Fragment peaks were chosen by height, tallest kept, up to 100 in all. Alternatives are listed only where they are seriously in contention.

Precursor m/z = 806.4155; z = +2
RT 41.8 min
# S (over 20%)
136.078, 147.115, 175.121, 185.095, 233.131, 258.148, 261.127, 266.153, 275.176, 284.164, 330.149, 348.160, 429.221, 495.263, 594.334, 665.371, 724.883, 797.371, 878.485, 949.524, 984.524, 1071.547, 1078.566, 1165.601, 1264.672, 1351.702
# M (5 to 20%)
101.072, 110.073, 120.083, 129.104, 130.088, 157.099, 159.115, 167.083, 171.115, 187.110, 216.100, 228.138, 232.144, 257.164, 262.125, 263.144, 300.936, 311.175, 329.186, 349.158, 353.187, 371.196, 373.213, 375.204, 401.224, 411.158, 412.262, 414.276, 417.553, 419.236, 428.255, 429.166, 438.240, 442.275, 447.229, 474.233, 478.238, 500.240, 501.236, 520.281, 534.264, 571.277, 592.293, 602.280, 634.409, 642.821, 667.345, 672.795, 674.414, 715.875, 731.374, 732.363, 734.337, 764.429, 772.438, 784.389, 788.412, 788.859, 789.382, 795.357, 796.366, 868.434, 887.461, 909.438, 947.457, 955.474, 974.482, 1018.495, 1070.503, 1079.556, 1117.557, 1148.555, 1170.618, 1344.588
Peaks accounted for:
  101.072 immonium Q
  129.104 y1-H2O
  130.088 y1-NH3
  136.078 immonium Y
  147.115 y1
  157.099 internal VG
  159.115 internal SV-CO
  167.083 internal PS-H2O
  171.115 internal VA
  185.095 internal PS
  187.110 internal SV
  228.138 internal AVG
  233.131 a2
  257.164 y2-H2O
  258.148 y2-NH3
  261.127 b2
  266.153 internal PSV-H2O
  275.176 y2
  284.164 internal PSV
  330.149 b3-H2O
  348.160 b3
  349.158 internal GYQ
  371.196 internal PSVS
  419.236 a4
  429.221 b4-H2O
  438.240 y3
  447.229 b4
  478.238 y4-NH3
  495.263 y4
  500.240 internal PSVSE
  534.264 b5
  571.277 internal PSVSEA
  594.334 y5
  665.371 y6
  667.345 y13-H2O++
  715.875 y14-H2O++
  724.883 y14++
  878.485 y8
  947.457 b9
  949.524 y9
  1018.495 b10
  1078.566 y10
  1165.601 y11
  1264.672 y12
  1351.702 y13
Peptide call: YPSVSEANVAVGYQK
Confidence: almost certain, 99%
Modified residues: none; Elemental formula: C72H110N18O24; Calculated monoisotopic mass: 1610.7940 Da; Error: +13.9 ppm; Share of listed intensity explained: 64%; Protein match: Lipoprotein (RAK27_13680, A0AAW9JVV0); Species: Carnobacterium maltaromaticum; Observed mass: 1610.816 Da; Residues whose order the peaks leave open: N8-V9

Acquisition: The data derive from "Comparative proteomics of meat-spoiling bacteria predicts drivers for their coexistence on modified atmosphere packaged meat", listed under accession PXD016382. Sample conditions: material: bacterial cells; medium: meat simulation medium; time: exponential growth phase. For digestion, trypsin was used. Fragment spectra were generated by HCD and measured on Q Exactive HF-X.